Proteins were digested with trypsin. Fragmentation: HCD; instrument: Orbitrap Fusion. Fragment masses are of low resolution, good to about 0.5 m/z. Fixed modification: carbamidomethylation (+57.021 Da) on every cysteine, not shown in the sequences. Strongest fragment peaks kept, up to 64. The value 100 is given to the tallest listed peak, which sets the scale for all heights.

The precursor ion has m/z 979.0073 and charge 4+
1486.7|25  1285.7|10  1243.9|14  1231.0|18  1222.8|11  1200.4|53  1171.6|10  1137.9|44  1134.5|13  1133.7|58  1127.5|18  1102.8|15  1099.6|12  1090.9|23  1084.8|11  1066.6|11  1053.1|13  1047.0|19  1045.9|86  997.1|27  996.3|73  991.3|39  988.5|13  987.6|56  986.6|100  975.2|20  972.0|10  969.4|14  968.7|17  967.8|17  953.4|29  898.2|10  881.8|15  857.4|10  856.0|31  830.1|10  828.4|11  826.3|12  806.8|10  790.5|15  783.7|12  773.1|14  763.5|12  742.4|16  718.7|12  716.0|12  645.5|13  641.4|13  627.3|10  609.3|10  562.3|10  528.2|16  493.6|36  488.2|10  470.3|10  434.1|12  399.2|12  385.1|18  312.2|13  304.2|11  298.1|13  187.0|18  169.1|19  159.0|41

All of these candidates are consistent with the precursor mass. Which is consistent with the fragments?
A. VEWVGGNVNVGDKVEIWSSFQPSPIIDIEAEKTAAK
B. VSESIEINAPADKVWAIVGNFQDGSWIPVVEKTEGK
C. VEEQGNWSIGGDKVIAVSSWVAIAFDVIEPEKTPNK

Answer: B

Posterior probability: 0.99
Annotated peaks: 159.0 = immonium W, 169.1 = b2-H2O, 298.1 = b3-H2O, 385.1 = b4-H2O, 434.1 = y4, 488.2 = a5, 493.6 = y9++, 562.3 = y5, 627.3 = b6-H2O, 645.5 = b6, 773.1 = y14++, 790.5 = y7, 856.0 = b16++, 967.8 = y17++, 986.6 = y9, 987.6 = y9 M+1, 996.3 = y18++, 1045.9 = y19++, 1099.6 = y10, 1133.7 = y31+++, 1137.9 = y21++, 1200.4 = y33+++, 1231.0 = y22++, 1285.7 = y11